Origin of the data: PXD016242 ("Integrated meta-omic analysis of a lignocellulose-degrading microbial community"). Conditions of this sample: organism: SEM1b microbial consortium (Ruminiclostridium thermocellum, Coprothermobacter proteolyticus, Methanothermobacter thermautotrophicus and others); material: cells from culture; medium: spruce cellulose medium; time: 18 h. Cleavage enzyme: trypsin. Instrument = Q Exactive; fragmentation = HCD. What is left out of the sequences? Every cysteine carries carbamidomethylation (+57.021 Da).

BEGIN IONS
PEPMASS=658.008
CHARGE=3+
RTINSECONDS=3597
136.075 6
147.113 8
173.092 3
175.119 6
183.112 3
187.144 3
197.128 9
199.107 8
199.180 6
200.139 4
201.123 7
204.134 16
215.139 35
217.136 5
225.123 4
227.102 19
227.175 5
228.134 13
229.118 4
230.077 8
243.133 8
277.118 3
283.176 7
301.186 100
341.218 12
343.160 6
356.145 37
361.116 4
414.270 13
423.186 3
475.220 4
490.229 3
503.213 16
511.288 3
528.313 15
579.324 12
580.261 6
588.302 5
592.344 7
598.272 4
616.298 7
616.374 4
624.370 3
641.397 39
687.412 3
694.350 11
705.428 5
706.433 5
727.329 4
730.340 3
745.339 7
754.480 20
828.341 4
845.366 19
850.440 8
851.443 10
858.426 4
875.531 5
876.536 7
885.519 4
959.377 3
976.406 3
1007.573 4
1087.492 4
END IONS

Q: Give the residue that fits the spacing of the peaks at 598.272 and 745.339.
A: Delta = 147.067; match: phenylalanine (F) (residue mass 147.068).

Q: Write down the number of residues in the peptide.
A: 17 residues long.

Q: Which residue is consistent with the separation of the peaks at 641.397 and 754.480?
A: A gap of 113.083 fits leucine or isoleucine (L/I), residue mass 113.084.

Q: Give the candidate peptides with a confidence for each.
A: ELPEEFLNDMILNLPGK
Assignment confidence: 99%
Competing matches: -

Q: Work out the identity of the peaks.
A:
y1 147.11
y2 204.13
y3 301.19
y4 414.27
y5 528.31
y6 641.40
y7 754.48
y8 885.52
b2 243.13
b5 598.27
b6 745.34
b7 858.43
b9 1087.49
y3-18 283.18
y5-17 511.29
y6-17 624.37
b2-18 225.12
b5-18 580.26
b6-18 727.33
a2 215.14
PE-28 internal 199.11
IL-28 internal 199.18
LN-28 internal 200.14
PE internal 227.10
IL internal 227.18
LN internal 228.13
ND internal 230.08
EF internal 277.12
ILN internal 341.22
LND internal 343.16
PEE internal 356.15
NDM internal 361.12
FLND internal 490.23
PEEF internal 503.21
PEEFL internal 616.30
PEEFLN internal 730.34
Further peaks fit a co-eluting peptide: DIILHIIGMIGVDGALYR (3+, m/z 657.04): y1 175.12, b2 229.12, y5 579.32, b5 592.34, y6 694.35, b6 705.43, y8 850.44, b8 875.53